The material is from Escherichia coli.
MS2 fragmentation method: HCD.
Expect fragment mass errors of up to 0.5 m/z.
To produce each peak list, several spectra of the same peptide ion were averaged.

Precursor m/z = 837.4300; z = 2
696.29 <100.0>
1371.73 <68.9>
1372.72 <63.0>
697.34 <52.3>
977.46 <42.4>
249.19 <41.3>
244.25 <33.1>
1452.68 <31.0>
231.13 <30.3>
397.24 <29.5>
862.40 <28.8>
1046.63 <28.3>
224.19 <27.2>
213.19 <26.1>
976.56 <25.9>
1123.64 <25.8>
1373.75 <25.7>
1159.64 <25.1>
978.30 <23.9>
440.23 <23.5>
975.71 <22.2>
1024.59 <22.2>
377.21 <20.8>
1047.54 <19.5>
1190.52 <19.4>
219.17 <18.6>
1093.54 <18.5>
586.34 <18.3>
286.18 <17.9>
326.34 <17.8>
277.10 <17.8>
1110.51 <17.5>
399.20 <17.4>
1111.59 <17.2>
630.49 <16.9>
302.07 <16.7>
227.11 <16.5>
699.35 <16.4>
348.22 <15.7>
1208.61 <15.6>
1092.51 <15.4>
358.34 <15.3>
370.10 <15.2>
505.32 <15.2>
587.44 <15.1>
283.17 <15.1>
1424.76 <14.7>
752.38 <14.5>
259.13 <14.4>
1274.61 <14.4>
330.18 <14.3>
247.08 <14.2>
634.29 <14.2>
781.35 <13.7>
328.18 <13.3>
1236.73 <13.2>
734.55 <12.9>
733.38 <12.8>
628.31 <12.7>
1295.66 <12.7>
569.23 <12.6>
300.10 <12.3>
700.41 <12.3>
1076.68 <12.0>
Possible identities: {"SSKPDLAIEVAMEAGR": 0.99}
Calculated monoisotopic mass: 1672.8454 Da | Matched intensity: 25% | Cleavages seen: 8 of 15 | Source protein: Uncharacterized protein YbjD (ybjD, P75828) | Residues: 511-526 | Protein's organism: Escherichia coli | Stretches of unproven order: S1-K3, A11-R16
Peak assignments:
634.29: y6
733.38: y7
862.40: y8
1046.63: y10
1159.64: y11
1274.61: y12
1371.73: y13
628.31: b6
699.35: b7
1093.54: b11-H2O
1424.76: b14-H2O
286.18: b3-NH3 or y3-NH3
1047.54: y10+i
1372.72: y13+i